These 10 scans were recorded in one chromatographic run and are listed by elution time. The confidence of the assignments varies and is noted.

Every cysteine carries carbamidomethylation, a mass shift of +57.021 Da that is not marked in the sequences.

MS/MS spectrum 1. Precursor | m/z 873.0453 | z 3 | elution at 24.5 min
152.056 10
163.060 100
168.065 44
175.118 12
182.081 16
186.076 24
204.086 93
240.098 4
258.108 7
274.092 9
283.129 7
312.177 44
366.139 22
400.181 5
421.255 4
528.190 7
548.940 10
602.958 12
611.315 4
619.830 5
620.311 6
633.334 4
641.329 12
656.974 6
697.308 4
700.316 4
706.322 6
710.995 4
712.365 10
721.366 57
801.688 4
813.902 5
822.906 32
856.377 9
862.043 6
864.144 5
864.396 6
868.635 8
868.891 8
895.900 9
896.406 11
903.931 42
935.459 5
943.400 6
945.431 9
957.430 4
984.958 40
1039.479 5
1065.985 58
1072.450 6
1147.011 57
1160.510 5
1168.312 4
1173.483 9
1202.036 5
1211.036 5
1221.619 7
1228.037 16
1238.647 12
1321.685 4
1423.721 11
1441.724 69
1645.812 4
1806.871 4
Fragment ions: 175.118 -> y1, 312.177 -> y2, 641.329 -> y5, 258.108 -> b2, 240.098 -> b2-H2O, 168.065 -> oxonium HexNAc-2H2O, 186.076 -> oxonium HexNAc-H2O, 204.086 -> oxonium HexNAc, 366.139 -> oxonium HexHexNAc, 528.190 -> oxonium Hex2HexNAc, 548.940 -> Y2+++, 602.958 -> Y3+++, 619.830 -> Y0++, 656.974 -> Y4+++, 710.995 -> Y5+++, 721.366 -> Y1++, 822.906 -> Y2++, 903.931 -> Y3++, 984.958 -> Y4++, 1065.985 -> Y5++, 1238.647 -> Y0, 1441.724 -> Y1, 1806.871 -> Y3
Best hit: EQIN[+1378.4757]ITLDHR [very likely, 90%]
Modified residues: an N-glycan of composition HexNAc2Hex6 on N4
Molecular formula: C104H173N19O58
Error: -1.2 ppm
Bonds covered: 4 of 9

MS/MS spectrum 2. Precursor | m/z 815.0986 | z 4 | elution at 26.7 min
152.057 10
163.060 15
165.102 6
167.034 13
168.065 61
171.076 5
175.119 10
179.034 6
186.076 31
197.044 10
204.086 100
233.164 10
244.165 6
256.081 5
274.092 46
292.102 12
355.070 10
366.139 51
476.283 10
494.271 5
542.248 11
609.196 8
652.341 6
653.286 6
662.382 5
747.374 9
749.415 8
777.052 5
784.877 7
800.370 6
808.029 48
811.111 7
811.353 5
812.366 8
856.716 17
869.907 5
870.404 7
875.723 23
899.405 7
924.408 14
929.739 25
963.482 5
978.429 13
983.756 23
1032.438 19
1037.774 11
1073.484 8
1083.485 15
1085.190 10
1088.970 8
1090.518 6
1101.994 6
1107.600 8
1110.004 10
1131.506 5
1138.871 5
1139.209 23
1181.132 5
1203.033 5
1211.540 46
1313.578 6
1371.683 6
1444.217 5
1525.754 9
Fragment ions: -
Best hit: no peptide assigned

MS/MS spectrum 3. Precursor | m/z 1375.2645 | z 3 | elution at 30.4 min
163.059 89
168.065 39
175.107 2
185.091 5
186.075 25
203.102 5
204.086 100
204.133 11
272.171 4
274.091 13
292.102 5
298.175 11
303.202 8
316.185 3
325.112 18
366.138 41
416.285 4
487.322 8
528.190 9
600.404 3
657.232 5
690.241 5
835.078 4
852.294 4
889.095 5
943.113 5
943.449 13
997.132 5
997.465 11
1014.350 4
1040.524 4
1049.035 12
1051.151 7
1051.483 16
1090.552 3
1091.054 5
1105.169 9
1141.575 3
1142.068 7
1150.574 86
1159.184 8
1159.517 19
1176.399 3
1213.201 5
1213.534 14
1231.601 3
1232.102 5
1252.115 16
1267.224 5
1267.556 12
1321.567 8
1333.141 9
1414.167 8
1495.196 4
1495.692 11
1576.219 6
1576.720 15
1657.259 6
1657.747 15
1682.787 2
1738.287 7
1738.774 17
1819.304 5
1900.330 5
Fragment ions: 204.133 -> y2, 303.202 -> y3, 416.285 -> y4, 487.322 -> y5, 600.404 -> y6, 203.102 -> b2, 316.185 -> b3, 185.091 -> b2-H2O, 298.175 -> b3-H2O, 175.107 -> a2, 168.065 -> oxonium HexNAc-2H2O, 186.075 -> oxonium HexNAc-H2O, 204.086 -> oxonium HexNAc, 366.138 -> oxonium HexHexNAc, 528.190 -> oxonium Hex2HexNAc, 835.078 -> Y2+++, 889.095 -> Y3+++, 943.113 -> Y4+++, 997.132 -> Y5+++, 1049.035 -> Y0++, 1150.574 -> Y1++, 1252.115 -> Y2++, 1333.141 -> Y3++, 1414.167 -> Y4++, 1495.196 -> Y5++, 943.449 -> Y4+++ isotope, 997.465 -> Y5+++ isotope, 1495.692 -> Y5++ isotope
Best hit: TTLVDNNTWNNSHIALVGK plus an N-glycan near 2027 Da; its composition is open [very likely, 90%]

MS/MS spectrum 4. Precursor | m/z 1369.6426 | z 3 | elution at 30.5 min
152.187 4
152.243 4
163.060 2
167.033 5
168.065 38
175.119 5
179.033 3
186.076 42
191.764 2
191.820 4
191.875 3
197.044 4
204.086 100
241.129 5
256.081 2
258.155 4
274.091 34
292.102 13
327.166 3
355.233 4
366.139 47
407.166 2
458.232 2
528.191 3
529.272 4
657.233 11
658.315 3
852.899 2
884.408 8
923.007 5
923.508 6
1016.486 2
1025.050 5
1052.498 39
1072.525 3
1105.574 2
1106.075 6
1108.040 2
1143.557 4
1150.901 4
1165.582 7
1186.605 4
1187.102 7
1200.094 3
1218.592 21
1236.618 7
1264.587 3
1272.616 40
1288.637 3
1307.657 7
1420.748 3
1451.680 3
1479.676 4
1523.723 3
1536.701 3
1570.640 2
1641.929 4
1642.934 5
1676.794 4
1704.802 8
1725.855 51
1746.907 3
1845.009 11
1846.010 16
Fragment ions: 175.119 -> y1, 458.232 -> y4, 529.272 -> y5, 658.315 -> y6, 884.408 -> y8, 1052.498 -> y10, 1165.582 -> y11, 1236.618 -> y12, 1307.657 -> y13, 1420.748 -> y14, 1746.907 -> y17, 258.155 -> b2, 1264.587 -> b14, 1479.676 -> b17, 1536.701 -> b18, 1704.802 -> b20, 852.899 -> b20++, 1072.525 -> b24++, 1108.040 -> b25++, 1143.557 -> b26++, 1200.094 -> b27++, 241.129 -> b2-NH3, 1451.680 -> a17, 1676.794 -> a20, 168.065 -> oxonium HexNAc-2H2O, 186.076 -> oxonium HexNAc-H2O, 204.086 -> oxonium HexNAc, 274.091 -> oxonium NeuAc-H2O, 292.102 -> oxonium NeuAc, 366.139 -> oxonium HexHexNAc, 657.233 -> oxonium HexHexNAcNeuAc, 1150.901 -> Y0+++, 1725.855 -> Y0++, 327.166 -> int(PTQ)
Best hit: TRPGEAGPGASGPESGAGPAPTQLAALPAPEEAGPER with O-linked sugar of composition HexNAc1Hex1NeuAc1 (+656.228 Da); the site is not settled [very likely, 90%]

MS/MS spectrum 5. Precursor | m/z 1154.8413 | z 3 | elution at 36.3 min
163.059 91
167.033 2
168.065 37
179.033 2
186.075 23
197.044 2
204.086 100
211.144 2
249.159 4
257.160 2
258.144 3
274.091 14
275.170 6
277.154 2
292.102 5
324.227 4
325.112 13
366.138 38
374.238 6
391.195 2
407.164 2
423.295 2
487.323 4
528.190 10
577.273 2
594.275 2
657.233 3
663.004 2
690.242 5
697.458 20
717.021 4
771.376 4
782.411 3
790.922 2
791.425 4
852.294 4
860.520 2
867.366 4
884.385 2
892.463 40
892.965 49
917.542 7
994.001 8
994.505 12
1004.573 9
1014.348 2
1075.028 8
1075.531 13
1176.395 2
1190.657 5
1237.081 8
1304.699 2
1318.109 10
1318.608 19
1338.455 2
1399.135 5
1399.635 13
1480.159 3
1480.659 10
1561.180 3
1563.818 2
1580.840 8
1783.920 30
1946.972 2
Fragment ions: 275.170 -> y2, 374.238 -> y3, 487.323 -> y4, 697.458 -> y6, 860.520 -> y7, 917.542 -> y8, 1004.573 -> y9, 1190.657 -> y10, 1304.699 -> y11, 277.154 -> b2, 391.195 -> b3, 577.273 -> b4, 884.385 -> b7, 257.160 -> y2-H2O, 258.144 -> y2-NH3, 867.366 -> b7-NH3, 249.159 -> a2, 168.065 -> oxonium HexNAc-2H2O, 186.075 -> oxonium HexNAc-H2O, 204.086 -> oxonium HexNAc, 274.091 -> oxonium NeuAc-H2O, 292.102 -> oxonium NeuAc, 366.138 -> oxonium HexHexNAc, 528.190 -> oxonium Hex2HexNAc, 657.233 -> oxonium HexHexNAcNeuAc, 663.004 -> Y2+++, 717.021 -> Y3+++, 790.922 -> Y0++, 892.463 -> Y1++, 994.001 -> Y2++, 1075.028 -> Y3++, 1237.081 -> Y5++, 1580.840 -> Y0, 1783.920 -> Y1, 211.144 -> int(PL), 324.227 -> int(PLL), 423.295 -> int(PLLV), 791.425 -> Y0++ isotope, 892.965 -> Y1++ isotope, 994.505 -> Y2++ isotope, 1075.531 -> Y3++ isotope
Best hit: IYNWSGYPLLVQK carrying about 1882 Da of N-glycan of unsettled composition [very likely, 90%]

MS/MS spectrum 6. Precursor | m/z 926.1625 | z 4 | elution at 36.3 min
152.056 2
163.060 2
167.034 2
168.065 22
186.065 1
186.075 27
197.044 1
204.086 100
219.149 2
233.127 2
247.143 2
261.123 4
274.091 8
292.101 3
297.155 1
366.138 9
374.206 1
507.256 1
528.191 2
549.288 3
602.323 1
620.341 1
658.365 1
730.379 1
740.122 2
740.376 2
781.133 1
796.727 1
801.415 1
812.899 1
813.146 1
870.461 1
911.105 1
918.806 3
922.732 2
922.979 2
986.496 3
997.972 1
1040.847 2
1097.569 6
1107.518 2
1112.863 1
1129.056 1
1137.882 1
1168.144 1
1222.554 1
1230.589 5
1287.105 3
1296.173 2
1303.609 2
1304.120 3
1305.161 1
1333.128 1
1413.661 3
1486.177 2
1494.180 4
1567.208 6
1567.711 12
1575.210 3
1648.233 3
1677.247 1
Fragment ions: 1107.518 -> y10, 247.143 -> b2, 507.256 -> b4, 620.341 -> b5, 1303.609 -> y12-NH3, 602.323 -> b5-H2O, 219.149 -> a2, 168.065 -> oxonium HexNAc-2H2O, 186.075 -> oxonium HexNAc-H2O, 204.086 -> oxonium HexNAc, 366.138 -> oxonium HexHexNAc, 528.191 -> oxonium Hex2HexNAc, 1129.056 -> Y0++, 1230.589 -> Y1++, 1494.180 -> Y4++, 1575.210 -> Y5++, 233.127 -> int(PY-CO), 261.123 -> int(PY), 374.206 -> int(PYI)
Best hit: VFPYISVMVNNGSLSYDHSK, glycosylated (about 1445 Da of glycan, composition uncertain) [very likely, 90%]

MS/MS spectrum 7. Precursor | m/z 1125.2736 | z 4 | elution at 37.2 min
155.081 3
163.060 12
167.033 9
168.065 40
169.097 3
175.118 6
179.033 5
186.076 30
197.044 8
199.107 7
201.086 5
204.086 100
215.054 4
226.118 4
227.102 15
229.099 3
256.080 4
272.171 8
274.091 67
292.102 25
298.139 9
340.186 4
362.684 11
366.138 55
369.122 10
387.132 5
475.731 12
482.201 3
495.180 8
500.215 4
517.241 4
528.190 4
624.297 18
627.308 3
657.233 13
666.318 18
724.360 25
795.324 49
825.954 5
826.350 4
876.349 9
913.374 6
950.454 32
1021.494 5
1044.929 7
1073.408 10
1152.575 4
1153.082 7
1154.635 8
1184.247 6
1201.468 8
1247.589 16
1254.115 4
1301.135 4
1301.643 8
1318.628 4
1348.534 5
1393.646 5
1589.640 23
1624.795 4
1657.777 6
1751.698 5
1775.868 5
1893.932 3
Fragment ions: -
Best hit: unassigned

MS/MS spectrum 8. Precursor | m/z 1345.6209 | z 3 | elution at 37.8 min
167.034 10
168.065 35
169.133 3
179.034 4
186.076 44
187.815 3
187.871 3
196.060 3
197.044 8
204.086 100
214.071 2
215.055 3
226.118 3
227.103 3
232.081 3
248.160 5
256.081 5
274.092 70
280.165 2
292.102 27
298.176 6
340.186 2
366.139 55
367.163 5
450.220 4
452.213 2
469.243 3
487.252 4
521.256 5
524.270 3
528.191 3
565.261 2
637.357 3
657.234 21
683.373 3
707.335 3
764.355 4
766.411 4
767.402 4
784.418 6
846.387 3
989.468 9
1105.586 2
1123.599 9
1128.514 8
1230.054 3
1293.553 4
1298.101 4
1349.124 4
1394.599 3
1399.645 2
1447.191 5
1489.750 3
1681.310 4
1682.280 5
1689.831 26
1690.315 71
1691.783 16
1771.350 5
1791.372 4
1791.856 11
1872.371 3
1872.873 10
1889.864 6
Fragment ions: -
Best hit: not identified

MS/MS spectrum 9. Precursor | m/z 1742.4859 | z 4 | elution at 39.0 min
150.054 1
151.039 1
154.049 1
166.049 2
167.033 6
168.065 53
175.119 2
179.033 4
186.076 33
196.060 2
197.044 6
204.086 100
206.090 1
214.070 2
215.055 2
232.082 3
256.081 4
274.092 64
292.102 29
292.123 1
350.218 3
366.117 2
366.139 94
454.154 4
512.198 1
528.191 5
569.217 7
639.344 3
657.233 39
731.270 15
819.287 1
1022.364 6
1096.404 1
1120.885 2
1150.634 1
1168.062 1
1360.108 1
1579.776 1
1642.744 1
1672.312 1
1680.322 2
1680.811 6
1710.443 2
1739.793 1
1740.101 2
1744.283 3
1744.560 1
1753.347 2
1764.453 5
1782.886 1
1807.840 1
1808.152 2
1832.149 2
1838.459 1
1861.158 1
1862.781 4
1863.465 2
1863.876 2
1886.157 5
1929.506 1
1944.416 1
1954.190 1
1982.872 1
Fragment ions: -
Best hit: unidentified

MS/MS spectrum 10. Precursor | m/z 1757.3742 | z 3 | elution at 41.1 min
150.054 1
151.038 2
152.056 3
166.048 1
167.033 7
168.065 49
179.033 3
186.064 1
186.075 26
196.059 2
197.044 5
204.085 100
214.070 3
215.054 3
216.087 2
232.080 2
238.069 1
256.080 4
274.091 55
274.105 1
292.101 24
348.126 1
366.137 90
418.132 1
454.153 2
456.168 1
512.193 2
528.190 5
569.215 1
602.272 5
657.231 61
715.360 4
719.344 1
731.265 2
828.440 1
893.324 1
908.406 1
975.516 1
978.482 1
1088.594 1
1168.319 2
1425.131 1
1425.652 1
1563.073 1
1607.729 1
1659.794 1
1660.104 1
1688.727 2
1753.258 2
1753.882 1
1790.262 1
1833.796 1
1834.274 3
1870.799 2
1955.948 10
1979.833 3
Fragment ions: -
Best hit: no confident match

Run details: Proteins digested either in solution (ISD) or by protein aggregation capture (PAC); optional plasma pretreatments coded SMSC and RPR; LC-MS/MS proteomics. The protease here was trypsin. For these spectra the fragmentation method was HCD.